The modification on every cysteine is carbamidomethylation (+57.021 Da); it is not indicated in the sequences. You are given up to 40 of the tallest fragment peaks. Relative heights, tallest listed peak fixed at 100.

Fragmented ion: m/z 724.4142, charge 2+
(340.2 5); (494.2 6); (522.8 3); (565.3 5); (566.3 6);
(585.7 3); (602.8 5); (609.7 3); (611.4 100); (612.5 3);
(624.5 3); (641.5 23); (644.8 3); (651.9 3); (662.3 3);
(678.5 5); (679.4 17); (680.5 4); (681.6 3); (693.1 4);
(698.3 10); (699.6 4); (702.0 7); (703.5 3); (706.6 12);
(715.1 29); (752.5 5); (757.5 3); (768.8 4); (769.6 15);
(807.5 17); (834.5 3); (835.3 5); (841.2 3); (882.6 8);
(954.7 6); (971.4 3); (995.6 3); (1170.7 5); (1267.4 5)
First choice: LLPELLQPYAER[+6.0201]
Match probability: 0.99
Theoretical neutral mass: 1446.8178 Da
Precursor error: -2.7 ppm
Explained intensity: 64%
Backbone bonds with an ion: 5 of 11
Organism: Mus musculus
Precursor neutral mass: 1446.814 Da
Matched peaks:
- 611.4: y10^2
- 715.1: parent-18^2
- 641.5: y5
- 807.5: b7
- 679.4: b6
- 769.6: y6
- 882.6: y7
- 566.3: b5
- 752.5: y6-17
- 680.5: b6 isotope
- 995.6: y8

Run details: The sample was sourced from Mus musculus. The sample: strain: TtT/GF; material: cultured cells; silac mix: vehicle (light) and TGFβ (heavy); fraction: fraction 4. The protein sample was treated with trypsin for digestion. Run on LTQ Orbitrap. Fragment masses are of low resolution, good to about 0.5 m/z.